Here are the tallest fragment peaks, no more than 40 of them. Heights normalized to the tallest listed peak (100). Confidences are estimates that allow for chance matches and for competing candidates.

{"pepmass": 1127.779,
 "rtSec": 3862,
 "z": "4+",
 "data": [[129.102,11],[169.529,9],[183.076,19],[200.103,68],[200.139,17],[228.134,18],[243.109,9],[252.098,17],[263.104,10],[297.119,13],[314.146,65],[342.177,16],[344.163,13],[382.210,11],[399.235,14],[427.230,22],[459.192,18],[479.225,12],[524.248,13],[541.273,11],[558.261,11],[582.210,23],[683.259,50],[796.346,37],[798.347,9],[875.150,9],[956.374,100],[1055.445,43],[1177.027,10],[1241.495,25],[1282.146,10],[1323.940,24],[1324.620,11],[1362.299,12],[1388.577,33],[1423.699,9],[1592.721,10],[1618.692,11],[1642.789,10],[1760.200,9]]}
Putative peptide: AQNLNPM[Oxidation]VDVKVDTEDIEKKPESFFTQFDAVC[Carbamidomethyl]LTC[Carbamidomethyl]C[Carbamidomethyl]SR [highly likely]
Molecular formula: C192H303N51O66S4 | Protein: SUMO-activating enzyme subunit 1 (SAE1, Q9UBE0) | Taxon: Homo sapiens | Residues whose order the peaks leave open: A1-Q2, P6-K19, K20-Q27, F28-A30, C35-R38
Peaks accounted for: 582.210: y4, 683.259: y5, 796.346: y6, 956.374: y7, 1055.445: y8, 1388.577: y11, 1177.027: y19^2, 200.103: b2, 314.146: b3, 427.230: b4, 541.273: b5, 183.076: b2-17, 297.119: b3-17, 524.248: b5-17, 1423.699: b13-17, 399.235: a4, 200.139: internal NL-28, 228.134: internal NL, 243.109: internal QN, 263.104: internal FD, 342.177: internal NLN, 344.163: internal PM[Oxidation]V, 459.192: internal PM[Oxidation]VD, 558.261: internal PM[Oxidation]VDV

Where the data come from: Sample from Homo sapiens. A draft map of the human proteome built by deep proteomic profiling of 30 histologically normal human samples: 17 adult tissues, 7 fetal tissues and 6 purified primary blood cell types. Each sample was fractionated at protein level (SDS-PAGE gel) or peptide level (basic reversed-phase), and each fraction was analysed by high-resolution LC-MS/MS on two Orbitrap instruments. The sample: clinical group: histologically normal; time: fetal; material: ovary; extract: basic reversed-phase peptide fractionation; method: basic reversed-phase fractionation, LTQ Orbitrap Elite; fraction: 15. Protein cleavage by trypsin. Precursors were fragmented using HCD.